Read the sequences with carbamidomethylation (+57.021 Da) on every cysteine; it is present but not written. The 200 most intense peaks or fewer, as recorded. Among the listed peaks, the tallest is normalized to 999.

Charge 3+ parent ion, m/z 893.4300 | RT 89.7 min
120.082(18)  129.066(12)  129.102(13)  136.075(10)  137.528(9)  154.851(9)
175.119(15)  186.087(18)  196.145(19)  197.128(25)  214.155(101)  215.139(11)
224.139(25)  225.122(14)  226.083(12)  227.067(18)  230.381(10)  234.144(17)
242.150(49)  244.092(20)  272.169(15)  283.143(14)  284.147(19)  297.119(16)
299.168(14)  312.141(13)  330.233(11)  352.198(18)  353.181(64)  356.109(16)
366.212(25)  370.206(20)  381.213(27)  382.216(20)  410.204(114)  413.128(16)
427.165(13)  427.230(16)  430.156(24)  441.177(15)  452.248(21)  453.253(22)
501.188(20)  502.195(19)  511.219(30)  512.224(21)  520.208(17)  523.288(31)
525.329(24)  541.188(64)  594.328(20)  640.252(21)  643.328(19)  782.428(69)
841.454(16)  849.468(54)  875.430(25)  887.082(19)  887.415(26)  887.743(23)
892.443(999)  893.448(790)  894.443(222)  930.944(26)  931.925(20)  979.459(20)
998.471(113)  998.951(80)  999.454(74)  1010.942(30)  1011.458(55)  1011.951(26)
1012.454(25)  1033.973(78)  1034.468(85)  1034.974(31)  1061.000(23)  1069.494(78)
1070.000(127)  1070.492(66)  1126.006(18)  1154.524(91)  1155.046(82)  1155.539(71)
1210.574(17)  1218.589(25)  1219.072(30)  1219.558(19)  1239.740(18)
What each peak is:
* 175.119 = y1 +R
* 272.169 = y2 +P
* 525.329 = y4 +PR
* 782.428 = y6 +QE
* 998.471 = y17++
* 1033.973 = y18++ +A
* 1069.494 = y19++ +A
* 1154.524 = y21++ +GL
* 1218.589 = y22++ +Q
* 242.150 = b2 +QL
* 370.206 = b3 +Q
* 427.230 = b4 +G
* 1061.000 = y19-NH3++
* 224.139 = b2-H2O
* 225.122 = b2-NH3
* 352.198 = b3-H2O
* 353.181 = b3-NH3
* 410.204 = b4-NH3
* 523.288 = b5-NH3
* 594.328 = b6-NH3
* 214.155 = a2
* 887.082 = precursor-H2O+++
* 129.066 = internal AG
* 186.087 = internal QG
* 244.092 = internal DQ
* 887.415 = precursor-H2O+++ isotope
* 887.743 = precursor-H2O+++ 2nd isotope
* 1034.468 = y18++ isotope
* 1034.974 = y18++ 2nd isotope
* 1070.000 = y19++ isotope
* 1070.492 = y19++ 2nd isotope
Shortlist: {"QLQGLAAPEAGTQEEQEDQEPRPR selected as M+1": "very low, 30%", "QLQGLAAPEAGTQEEQ(+0.98)EDQEPRPR": "very low, 25%", "QLQGLAAPEAGTQ(+0.98)EEQEDQEPRPR": "very low, 25%", "QLQGLAAPEAGTQEEQEDQ(+0.98)EPRPR": "very low, 5%"}
Source protein: Cytosolic endo-beta-N-acetylglucosaminidase (ENGASE, Q8NFI3) | Residues: 19-42 | Organism: Homo sapiens | Observed mass: 2677.268 Da (M+1 peak)

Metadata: This one is from Homo sapiens. Sample conditions: strain: HEK293T; material: cells; method: Q Exactive, data-dependent MS/MS. enzyme=trypsin. Fragmentation technique: HCD.